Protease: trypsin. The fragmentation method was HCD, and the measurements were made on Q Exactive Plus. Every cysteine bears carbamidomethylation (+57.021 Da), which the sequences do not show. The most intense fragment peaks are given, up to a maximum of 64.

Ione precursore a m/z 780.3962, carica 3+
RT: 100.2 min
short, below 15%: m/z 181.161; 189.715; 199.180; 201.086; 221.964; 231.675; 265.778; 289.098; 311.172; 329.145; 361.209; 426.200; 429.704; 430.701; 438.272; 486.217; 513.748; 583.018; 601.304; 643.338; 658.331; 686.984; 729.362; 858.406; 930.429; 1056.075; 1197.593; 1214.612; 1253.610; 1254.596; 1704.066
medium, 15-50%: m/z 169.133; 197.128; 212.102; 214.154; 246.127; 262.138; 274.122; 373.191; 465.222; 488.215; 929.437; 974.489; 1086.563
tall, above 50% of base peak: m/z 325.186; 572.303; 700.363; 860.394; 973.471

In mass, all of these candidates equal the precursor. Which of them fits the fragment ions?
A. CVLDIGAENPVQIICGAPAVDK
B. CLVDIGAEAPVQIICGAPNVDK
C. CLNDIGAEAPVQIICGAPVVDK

Choice B (CLVDIGAEAPVQIICGAPNVDK). For the b and y ions, the match counts are 8 for A, 19 for B and 3 for C.

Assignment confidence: 99%
Annotation:
169.133,int(PV-CO)
197.128,int(PV)
201.086,int(AE)
212.102,int(PN)
246.127,a2
262.138,y2
274.122,b2
289.098,int(CGA)
311.172,int(PNV)
325.186,int(PVQ)
329.145,int(NVD)
361.209,y3
373.191,b3
426.200,int(PNVD)
430.701,y8^2
438.272,int(PVQI)
488.215,b4
572.303,y5
601.304,b5
643.338,y6
658.331,b6
700.363,y7
729.362,b7
858.406,b8
860.394,y8
929.437,b9
973.471,y9
1086.563,y10
1197.593,y11-NH3
1214.612,y11
1253.610,b12